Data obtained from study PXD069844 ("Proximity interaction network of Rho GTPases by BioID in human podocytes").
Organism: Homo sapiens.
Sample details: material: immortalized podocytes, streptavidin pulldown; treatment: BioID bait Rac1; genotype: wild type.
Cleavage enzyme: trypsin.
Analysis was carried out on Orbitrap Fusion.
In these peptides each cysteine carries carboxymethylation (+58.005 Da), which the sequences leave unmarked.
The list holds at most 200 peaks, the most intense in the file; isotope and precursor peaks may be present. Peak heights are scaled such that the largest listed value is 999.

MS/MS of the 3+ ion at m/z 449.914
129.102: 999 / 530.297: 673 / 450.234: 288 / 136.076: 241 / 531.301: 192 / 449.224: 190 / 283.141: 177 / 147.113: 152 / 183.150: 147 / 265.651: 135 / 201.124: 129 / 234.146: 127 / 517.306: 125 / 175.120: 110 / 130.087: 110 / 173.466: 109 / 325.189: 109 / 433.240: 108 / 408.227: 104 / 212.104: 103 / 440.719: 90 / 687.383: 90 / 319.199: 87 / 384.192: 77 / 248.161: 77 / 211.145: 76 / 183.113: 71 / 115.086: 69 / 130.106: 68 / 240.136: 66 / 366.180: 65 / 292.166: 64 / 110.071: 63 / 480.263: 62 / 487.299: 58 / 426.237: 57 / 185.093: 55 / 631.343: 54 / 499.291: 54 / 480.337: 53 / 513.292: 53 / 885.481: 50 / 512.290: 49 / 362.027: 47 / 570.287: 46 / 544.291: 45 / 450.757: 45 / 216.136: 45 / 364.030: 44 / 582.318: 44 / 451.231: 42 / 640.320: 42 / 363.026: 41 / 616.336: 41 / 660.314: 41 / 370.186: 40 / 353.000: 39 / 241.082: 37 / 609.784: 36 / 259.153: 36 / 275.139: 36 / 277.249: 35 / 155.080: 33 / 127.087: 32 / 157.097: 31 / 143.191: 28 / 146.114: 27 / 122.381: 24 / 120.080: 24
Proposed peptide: YKPLNTTPNATK
Chance of being right: 99%
Elemental formula: C60H98N16O19 | Calculated monoisotopic mass: 1346.7194 Da | Protein match: Serine/threonine-protein phosphatase 1 regulatory subunit 10 (PPP1R10, Q96QC0) | Protein's organism: Homo sapiens | Precursor neutral mass: 1346.720 Da | Order not fixed by the main ion series: Y1-K2, L4-T6
Ion assignments:
- y(1), 147.11
- y(2), 248.16
- y(3), 319.20
- y(4), 433.24
- y(5), 530.30
- y(5)^2+, 265.65
- y(6), 631.34
- y(9)^2+, 480.26
- b(2), 292.17
- y(1)-H2O, 129.10
- y(1)-NH3, 130.09
- b(2)-NH3, 275.14
- internal PNA, 283.14
- internal PLN, 325.19
- internal PLNT, 426.24
- imm(Y), 136.08
- y(1)-H2O 13C, 130.11
- y(5) 13C, 531.30